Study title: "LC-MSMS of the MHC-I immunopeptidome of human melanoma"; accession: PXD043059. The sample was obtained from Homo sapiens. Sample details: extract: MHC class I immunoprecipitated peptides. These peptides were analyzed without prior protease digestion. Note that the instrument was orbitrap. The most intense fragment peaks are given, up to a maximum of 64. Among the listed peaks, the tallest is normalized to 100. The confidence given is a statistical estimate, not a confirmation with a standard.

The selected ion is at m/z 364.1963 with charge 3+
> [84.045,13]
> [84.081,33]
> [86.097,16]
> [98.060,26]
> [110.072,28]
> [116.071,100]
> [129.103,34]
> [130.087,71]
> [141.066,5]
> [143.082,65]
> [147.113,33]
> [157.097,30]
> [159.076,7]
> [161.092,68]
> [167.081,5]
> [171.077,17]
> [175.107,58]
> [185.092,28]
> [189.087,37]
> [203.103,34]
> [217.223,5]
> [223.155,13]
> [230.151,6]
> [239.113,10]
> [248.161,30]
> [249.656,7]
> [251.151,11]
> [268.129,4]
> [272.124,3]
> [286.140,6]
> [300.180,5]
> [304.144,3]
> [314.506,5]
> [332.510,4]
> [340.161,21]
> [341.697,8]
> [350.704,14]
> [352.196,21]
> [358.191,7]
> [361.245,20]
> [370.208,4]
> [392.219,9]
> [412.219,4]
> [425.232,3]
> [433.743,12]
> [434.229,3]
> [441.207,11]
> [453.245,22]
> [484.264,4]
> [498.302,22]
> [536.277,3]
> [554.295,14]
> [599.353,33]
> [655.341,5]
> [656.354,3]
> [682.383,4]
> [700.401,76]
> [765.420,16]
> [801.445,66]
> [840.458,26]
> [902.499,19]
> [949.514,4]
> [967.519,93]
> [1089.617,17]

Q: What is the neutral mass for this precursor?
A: 1089.567 Da, the result of (m/z minus 1.00728) times 3.

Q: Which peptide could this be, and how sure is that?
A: STTTTTHITK
How sure: 0.99
Runners-up: none

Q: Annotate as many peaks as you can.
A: K-NH3 immonium 84.081, L/I immonium 86.097, H immonium 110.072, y2-NH3²⁺ 116.071, y1-H2O 129.103, y1-NH3 130.087, y1 147.113, a2 161.092, b2-H2O 171.077, int TT-CO 175.107, int TT-H2O 185.092, b2 189.087, int TT 203.103, int HI-CO 223.155, y2-H2O 230.151, int TH 239.113, y2 248.161, y4²⁺ 249.656, int HI 251.151, b3-H2O 272.124, y5²⁺ 300.180, int TTH 340.161, y6-H2O²⁺ 341.697, y6²⁺ 350.704, int THI 352.196, precursor-H2O³⁺ 358.191, y3 361.245, y7-H2O²⁺ 392.219, int TTTH 441.207, int TTHI 453.245, y4 498.302, y5 599.353, y6-H2O 682.383, y6 700.401, y7 801.445, y8 902.499